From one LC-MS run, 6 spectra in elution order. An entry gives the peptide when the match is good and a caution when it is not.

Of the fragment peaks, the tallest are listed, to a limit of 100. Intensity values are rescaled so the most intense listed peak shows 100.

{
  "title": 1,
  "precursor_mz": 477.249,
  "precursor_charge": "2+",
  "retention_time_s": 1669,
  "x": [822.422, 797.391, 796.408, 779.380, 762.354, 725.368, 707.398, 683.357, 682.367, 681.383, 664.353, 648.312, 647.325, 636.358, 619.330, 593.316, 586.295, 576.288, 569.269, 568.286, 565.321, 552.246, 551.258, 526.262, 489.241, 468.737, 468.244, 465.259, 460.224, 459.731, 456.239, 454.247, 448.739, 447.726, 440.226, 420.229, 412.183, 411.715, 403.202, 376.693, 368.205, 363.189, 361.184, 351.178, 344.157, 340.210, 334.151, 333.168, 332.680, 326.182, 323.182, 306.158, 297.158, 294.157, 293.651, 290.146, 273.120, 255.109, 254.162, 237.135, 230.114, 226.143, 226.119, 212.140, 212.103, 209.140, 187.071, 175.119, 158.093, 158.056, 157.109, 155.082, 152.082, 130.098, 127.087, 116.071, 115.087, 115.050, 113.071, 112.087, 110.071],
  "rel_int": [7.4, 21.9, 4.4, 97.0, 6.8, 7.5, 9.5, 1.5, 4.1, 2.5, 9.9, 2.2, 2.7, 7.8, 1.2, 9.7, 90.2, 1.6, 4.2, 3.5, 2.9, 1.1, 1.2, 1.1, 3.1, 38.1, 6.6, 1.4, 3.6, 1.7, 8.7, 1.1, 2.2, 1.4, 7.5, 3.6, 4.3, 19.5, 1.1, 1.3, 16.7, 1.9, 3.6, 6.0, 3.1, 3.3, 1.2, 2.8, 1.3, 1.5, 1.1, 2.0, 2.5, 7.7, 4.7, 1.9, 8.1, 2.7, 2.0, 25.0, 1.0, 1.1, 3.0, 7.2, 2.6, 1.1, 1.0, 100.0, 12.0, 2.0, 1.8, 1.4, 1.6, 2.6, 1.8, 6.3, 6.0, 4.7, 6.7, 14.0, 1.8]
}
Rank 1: GGPRPQADR
Estimated confidence: very strong, 99%
Explained intensity: 78% | Source protein: Mitochondrial antiviral-signaling protein (MAVS, Q7Z434) | Protein positions: 491-499 | Precursor neutral mass: 952.483 Da | Order not shown by the fragments: none
Peak identities:
ion	m/z
imm R-NH3	112.087
b2	115.050
internal GP-CO	127.087
internal GP	155.082
y1-H2O	157.109
y1-NH3	158.093
y1	175.119
internal AD	187.071
b3	212.103
internal PQ	226.119
internal PR	254.162
y2-NH3	273.120
y2	290.146
y5^2	293.651
b6^2	297.158
b7^2	332.680
a4	340.210
y3-NH3	344.157
b4-NH3	351.178
y3	361.184
y6-NH3^2	363.189
b4	368.205
y7-NH3^2	411.715
internal PQAD	412.183
y7^2	420.229
y8-NH3^2	440.226
y8^2	448.739
b5	465.259
p-H2O^2	468.244
p-NH3^2	468.737
y4	489.241
a6	565.321
y5-H2O	568.286
y5-NH3	569.269
b6-NH3	576.288
y5	586.295
b6	593.316
a7	636.358
b7-NH3	647.325
b7	664.353
y6-NH3	725.368
b8-NH3	762.354
b8	779.380
y7-NH3	822.422

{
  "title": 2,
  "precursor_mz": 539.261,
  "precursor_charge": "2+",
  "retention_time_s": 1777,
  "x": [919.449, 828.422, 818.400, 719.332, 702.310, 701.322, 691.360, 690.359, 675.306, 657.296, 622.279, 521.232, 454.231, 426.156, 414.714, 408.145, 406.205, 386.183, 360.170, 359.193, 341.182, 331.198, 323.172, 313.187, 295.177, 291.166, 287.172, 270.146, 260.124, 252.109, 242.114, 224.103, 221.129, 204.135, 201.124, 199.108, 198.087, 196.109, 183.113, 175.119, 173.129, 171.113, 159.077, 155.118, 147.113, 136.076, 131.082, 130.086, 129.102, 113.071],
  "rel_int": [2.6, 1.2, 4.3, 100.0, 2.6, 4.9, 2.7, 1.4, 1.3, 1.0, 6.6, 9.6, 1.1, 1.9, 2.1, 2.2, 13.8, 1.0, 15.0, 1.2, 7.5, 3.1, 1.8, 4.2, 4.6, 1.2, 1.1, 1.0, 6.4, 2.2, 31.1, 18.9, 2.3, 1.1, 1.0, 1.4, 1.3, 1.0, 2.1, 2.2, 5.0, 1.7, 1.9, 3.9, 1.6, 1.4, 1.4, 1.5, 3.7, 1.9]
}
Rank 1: ASTVPTDGSSR
Estimated confidence: very strong, 99%
Explained intensity: 76% | Source protein: Mitochondrial antiviral-signaling protein (MAVS, Q7Z434) | Protein positions: 374-384 | Precursor neutral mass: 1076.507 Da | Order not shown by the fragments: A1-S2, G8-S10
Peak identities:
ion	m/z
a2	131.082
b2	159.077
internal PT-CO	171.113
internal TV-CO	173.129
y1	175.119
internal TV-H2O	183.113
internal PT	199.108
internal TV	201.124
b3-H2O	242.114
b3	260.124
a4	331.198
b4-H2O	341.182
b4	359.193
y7^2	360.170
y4	406.205
y5	521.232
y6	622.279
y7-H2O	701.322
y7-NH3	702.310
y7	719.332
y8	818.400
y9	919.449

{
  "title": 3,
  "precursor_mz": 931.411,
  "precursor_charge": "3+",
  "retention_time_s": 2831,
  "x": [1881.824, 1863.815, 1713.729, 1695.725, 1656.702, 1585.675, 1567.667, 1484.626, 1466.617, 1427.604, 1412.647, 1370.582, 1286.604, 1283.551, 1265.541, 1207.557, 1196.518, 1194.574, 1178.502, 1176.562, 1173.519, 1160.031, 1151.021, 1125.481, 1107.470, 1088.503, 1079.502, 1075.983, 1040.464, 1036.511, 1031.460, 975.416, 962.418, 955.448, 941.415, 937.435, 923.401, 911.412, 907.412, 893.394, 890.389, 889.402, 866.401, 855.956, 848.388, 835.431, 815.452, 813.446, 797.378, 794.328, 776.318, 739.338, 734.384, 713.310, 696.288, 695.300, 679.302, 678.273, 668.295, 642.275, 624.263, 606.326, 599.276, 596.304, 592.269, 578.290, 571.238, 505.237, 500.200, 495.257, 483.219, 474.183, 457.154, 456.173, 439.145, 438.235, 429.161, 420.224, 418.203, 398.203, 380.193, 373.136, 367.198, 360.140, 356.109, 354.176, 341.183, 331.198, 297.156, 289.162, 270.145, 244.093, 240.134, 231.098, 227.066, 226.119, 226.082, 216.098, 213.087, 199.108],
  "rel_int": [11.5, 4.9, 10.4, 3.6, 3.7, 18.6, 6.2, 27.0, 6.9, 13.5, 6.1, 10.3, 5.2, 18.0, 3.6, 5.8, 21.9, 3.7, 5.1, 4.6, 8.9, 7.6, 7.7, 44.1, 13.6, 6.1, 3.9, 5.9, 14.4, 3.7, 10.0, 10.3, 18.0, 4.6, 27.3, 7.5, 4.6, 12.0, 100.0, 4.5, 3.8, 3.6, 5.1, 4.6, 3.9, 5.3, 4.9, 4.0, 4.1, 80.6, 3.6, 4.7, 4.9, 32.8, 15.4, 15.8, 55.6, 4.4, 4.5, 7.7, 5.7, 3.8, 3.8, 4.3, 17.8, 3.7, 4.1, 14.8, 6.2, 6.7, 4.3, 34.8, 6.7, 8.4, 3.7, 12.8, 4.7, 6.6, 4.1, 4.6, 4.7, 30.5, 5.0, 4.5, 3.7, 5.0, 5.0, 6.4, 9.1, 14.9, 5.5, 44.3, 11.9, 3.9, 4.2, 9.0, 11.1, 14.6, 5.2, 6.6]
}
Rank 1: NEETPAAPTPAGATGGSSAW[+31.9898]LDSSSENR
Estimated confidence: strong, 90%
Explained intensity: 83% | Source protein: Mitochondrial antiviral-signaling protein (MAVS, Q7Z434) | Protein positions: 385-412 | Precursor neutral mass: 2791.211 Da | Order not shown by the fragments: N1-E2, P8-T9, P10-A11, N27-R28
Peak identities:
ion	m/z
internal TP	199.108
internal ET-H2O	213.087
a2	216.098
b2-H2O	226.082
internal PAG	226.119
b2-NH3	227.066
internal ET	231.098
internal PAA	240.134
b2	244.093
internal TPA	270.145
y2	289.162
internal PAGA	297.156
internal TPAA	341.183
b3-NH3	356.109
internal EET	360.140
internal APTP	367.198
b3	373.136
internal PAGAT	398.203
y3	418.203
internal PAAPT	438.235
b4-H2O	456.173
b4-NH3	457.154
b4	474.183
internal PTPAGA	495.257
y4	505.237
b5	571.238
y5	592.269
b6-H2O	624.263
b6	642.275
y6	679.302
b7-H2O	695.300
b7-NH3	696.288
b7	713.310
y7-H2O	776.318
y7	794.328
y8-H2O	889.402
y8-NH3	890.389
b9-H2O	893.394
y8	907.412
b9	911.412
y19^2	941.415
y21-H2O^2	1031.460
y21^2	1040.464
y22^2	1075.983
b11	1079.502
y9-H2O	1107.470
y9	1125.481
y24-H2O^2	1151.021
y24^2	1160.031
y10-H2O	1178.502
y10	1196.518
b13	1207.557
y11-H2O	1265.541
y11	1283.551
y12	1370.582
y13	1427.604
y14-H2O	1466.617
y14	1484.626
y15-H2O	1567.667
y15	1585.675
y16	1656.702
y17-H2O	1695.725
y17	1713.729
y19-H2O	1863.815
y19	1881.824

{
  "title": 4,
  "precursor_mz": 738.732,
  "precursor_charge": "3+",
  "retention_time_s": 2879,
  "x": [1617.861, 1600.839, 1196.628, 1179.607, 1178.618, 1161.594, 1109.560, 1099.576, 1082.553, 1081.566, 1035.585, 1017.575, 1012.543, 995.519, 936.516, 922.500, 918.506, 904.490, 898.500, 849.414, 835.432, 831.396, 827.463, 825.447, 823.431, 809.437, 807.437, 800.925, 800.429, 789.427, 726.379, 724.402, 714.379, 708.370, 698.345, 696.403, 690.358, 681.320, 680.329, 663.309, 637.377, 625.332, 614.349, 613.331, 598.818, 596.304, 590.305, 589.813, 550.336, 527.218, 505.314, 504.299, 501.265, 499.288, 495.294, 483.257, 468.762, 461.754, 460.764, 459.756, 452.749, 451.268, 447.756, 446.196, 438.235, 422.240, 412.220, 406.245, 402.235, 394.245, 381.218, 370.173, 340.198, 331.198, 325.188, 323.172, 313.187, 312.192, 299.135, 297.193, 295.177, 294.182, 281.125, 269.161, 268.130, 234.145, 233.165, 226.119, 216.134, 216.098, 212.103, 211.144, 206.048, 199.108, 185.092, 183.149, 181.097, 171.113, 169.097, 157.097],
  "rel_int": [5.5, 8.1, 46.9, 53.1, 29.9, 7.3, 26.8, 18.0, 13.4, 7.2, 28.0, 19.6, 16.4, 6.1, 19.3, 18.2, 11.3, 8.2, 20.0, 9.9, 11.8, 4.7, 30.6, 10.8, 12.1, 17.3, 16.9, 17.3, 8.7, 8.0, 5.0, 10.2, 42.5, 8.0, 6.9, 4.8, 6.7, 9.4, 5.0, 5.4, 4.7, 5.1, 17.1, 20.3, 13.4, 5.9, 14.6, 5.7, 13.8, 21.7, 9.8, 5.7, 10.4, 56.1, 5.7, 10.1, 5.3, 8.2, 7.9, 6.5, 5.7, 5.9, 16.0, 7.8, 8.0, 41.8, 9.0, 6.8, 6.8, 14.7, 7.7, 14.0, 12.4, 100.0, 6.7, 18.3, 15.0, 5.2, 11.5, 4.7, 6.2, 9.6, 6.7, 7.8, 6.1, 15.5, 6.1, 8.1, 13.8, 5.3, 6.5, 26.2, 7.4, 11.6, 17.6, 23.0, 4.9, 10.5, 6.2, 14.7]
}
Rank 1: no reliable match
Precursor neutral mass: 2213.174 Da

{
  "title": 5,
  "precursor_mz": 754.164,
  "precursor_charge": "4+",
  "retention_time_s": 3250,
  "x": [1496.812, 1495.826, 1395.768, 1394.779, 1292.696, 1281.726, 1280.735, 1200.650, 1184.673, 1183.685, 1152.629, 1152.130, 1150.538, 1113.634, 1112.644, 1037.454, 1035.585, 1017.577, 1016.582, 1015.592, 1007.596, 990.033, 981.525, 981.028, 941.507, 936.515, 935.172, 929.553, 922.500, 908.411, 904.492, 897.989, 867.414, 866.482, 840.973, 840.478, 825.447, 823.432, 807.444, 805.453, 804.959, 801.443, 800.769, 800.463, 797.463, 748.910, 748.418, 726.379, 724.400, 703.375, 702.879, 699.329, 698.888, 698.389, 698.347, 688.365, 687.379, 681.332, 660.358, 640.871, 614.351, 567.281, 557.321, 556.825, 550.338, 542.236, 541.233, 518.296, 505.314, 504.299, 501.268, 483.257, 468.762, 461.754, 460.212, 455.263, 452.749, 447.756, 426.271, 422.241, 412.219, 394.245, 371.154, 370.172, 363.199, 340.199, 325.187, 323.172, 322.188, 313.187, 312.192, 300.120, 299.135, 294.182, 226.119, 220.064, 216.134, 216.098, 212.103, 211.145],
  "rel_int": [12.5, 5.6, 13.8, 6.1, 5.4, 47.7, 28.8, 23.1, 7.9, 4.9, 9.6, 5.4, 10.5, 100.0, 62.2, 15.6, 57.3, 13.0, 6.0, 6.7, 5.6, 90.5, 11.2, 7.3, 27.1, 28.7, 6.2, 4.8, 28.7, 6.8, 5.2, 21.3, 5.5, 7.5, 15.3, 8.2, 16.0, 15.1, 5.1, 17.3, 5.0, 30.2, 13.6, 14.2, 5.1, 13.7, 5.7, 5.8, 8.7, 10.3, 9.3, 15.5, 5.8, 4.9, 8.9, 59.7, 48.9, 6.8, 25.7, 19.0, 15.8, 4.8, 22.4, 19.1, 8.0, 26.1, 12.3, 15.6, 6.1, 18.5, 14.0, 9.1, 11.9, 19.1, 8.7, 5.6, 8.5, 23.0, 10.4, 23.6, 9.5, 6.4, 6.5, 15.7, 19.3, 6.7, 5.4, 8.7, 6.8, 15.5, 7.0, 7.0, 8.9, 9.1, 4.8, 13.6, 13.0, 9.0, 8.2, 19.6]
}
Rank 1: LPTSSKPPGAVPSNALTN[+0.9840]PAPSKLPINSTR
Estimated confidence: strong, 90%
Next best: LPTSSKPPGAVPSN[+0.9840]ALTNPAPSKLPINSTR (very weak, 5%)
Too few site-determining ions to place the modification firmly.
Explained intensity: 57% | Source protein: Mitochondrial antiviral-signaling protein (MAVS, Q7Z434) | Protein positions: 326-355 | Precursor neutral mass: 3012.627 Da | Order not shown by the fragments: L1-P2, S4-K6, P8-A10, S22-K23, P25-N27, S28-R30
Peak identities for the leading candidate:
ion	m/z
b2	211.145
internal SK	216.134
internal PGA	226.119
b3-H2O	294.182
internal PSN	299.135
b3	312.192
internal SKP	313.187
internal PPGA	323.172
internal PIN	325.187
y3	363.199
internal PSNA	370.172
internal PINS	412.219
internal PPGAV	422.241
internal PSKL	426.271
y4-NH3	460.212
b10^2	468.762
internal PSNAL	483.257
internal PTSSK	501.268
b11^2	518.296
y10^2	556.825
b6	614.351
y12^2	640.871
y19^3	660.358
y6	687.379
y13^2	698.389
y13^2 iso1	698.888
b15^2	702.879
b15^2 iso1	703.375
y14^2	748.910
y7	800.463
y24^3	800.769
y15^2	805.453
y16^2	840.973
y17^2	897.989
y28^3	935.172
b10	936.515
y18^2	941.507
y19-H2O^2	981.028
y19-NH3^2	981.525
y19^2	990.033
a11	1007.596
y9	1015.592
b11-H2O	1017.577
b11	1035.585
y10	1112.644
y23^2	1152.130
y23^2 iso1	1152.629
y11	1183.685
y24^2	1200.650
y12	1280.735
y13	1395.768
y14	1496.812

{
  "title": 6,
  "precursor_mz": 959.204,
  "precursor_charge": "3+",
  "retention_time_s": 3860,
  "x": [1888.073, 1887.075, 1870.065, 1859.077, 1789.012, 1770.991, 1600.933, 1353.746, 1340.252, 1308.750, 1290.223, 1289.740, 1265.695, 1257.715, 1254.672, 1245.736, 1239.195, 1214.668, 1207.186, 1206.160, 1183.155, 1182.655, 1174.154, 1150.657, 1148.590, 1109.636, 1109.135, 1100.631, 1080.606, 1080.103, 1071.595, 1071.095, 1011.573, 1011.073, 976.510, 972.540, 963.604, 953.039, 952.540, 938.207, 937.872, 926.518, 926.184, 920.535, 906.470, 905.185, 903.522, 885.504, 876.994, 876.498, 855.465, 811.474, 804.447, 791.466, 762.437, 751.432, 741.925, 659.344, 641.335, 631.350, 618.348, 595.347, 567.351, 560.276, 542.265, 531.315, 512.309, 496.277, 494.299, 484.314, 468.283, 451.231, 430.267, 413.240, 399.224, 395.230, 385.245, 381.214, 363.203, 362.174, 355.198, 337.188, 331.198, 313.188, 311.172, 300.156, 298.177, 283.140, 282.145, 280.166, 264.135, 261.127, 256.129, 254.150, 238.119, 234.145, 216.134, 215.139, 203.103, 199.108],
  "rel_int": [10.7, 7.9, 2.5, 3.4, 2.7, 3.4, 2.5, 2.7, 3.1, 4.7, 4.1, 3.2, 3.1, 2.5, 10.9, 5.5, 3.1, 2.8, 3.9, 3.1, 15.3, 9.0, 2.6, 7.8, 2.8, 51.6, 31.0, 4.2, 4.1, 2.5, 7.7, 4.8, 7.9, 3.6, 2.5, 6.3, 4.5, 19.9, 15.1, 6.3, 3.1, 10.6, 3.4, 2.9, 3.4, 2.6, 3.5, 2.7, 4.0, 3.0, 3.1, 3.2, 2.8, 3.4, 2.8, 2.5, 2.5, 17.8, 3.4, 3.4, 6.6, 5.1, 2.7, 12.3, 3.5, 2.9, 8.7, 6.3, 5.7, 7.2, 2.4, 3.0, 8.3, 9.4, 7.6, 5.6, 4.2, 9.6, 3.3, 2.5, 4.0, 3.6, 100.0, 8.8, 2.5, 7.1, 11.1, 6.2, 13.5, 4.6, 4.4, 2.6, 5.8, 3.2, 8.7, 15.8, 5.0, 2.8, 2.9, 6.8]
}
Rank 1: VPTTLMPVNTVALK[+57.0215]VPANPASVSTVPSK
Estimated confidence: weak, 40%
Next best: VPTTLM[+57.0215]PVNTVALKVPANPASVSTVPSK (very weak, 30%)
Too few site-determining ions to place the modification firmly.
Precursor neutral mass: 2874.590 Da
Peak identities for the leading candidate:
ion	m/z
internal PT	199.108
internal TT	203.103
internal TL	215.139
y2-H2O	216.134
y2	234.145
internal PAS-H2O	238.119
internal PAS	256.129
b3-H2O	280.166
internal PTT-H2O	282.145
internal PAN	283.140
b3	298.177
internal PTT	300.156
internal PVN	311.172
y3-H2O	313.188
y3	331.198
internal PASV	355.198
b4-H2O	381.214
internal TVAL	385.245
b4	399.224
y4-NH3	413.240
y4	430.267
internal PANPA	451.231
a5	484.314
b5-H2O	494.299
b5	512.309
y5	531.315
y6	618.348
internal PTTLMP	641.335
y8	804.447
b15^2	811.474
y27^3	926.184
y27^3 iso1	926.518
b18^2	952.540
y19-H2O^2	953.039
y10	972.540
b21-H2O^2	1071.095
b21-NH3^2	1071.595
b21^2	1080.103
b21^2 iso1	1080.606
y23^2	1182.655
y23^2 iso1	1183.155
b24-H2O^2	1214.668
y24^2	1239.195
y13	1254.672
y26^2	1340.252
y14	1353.746

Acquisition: The sample analysed here came from Homo sapiens. The study maps succination sites on the human MAVS protein. MAVS was expressed in HEK293 cells, immunoprecipitated, gel-purified and digested with trypsin for LC-MS/MS identification of modified residues. The proteins were cleaved with trypsin. The spectra come from Orbitrap Exploris 480, and fragmentation was by HCD.